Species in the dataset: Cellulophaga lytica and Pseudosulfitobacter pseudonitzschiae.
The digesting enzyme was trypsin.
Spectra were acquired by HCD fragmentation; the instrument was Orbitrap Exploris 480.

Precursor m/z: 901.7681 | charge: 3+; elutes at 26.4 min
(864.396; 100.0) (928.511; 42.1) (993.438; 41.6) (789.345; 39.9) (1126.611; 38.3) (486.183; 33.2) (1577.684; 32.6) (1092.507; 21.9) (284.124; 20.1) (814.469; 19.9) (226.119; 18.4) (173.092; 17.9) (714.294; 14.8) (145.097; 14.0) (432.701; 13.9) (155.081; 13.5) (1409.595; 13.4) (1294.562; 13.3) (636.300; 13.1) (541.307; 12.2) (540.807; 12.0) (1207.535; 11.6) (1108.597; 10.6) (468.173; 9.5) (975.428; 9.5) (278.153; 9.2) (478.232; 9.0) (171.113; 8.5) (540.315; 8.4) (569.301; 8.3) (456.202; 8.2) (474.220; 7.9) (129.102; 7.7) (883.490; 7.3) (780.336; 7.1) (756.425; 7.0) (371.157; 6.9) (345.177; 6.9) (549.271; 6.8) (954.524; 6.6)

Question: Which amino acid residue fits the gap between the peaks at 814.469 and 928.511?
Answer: The gap equals 114.042 and corresponds to asparagine (N), which has a residue mass of 114.043.

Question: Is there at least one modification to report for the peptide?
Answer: Modifications to report: none.

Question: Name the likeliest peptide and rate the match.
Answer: ATATELKVNPTPADSDVEPMSAAEMK
Estimated confidence: very strong
Other candidates: -

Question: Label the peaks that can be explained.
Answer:
864.396: y8
928.511: b9
993.438: y9
789.345: y15++
1126.611: b11
486.183: int. PADSD
1577.684: y15
1092.507: y10
284.124: int. PAD
814.469: b8
226.119: b3-H2O
173.092: b2
145.097: a2
432.701: y8++
155.081: b2-H2O
1409.595: y13
1294.562: y12
636.300: y6
1207.535: y11
1108.597: b11-H2O
975.428: y9-H2O
278.153: y2
478.232: y4
474.220: b5
129.102: y1-H2O
780.336: y15-H2O++
371.157: int. PADS
345.177: b4
549.271: y5

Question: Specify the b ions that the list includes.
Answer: b2, b4, b5, b8, b9 and b11.

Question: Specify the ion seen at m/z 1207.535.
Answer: Ion y11 is the peak at m/z 1207.535: the last 11 residues (DVEPMSAAEMK), charge 1+.

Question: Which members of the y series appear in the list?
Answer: y2, y4, y5, y6, y8, y9, y10, y11, y12, y13 and y15.

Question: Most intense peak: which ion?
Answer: Peak m/z 864.396 -> y8: the last 8 residues (PMSAAEMK), charge 1+.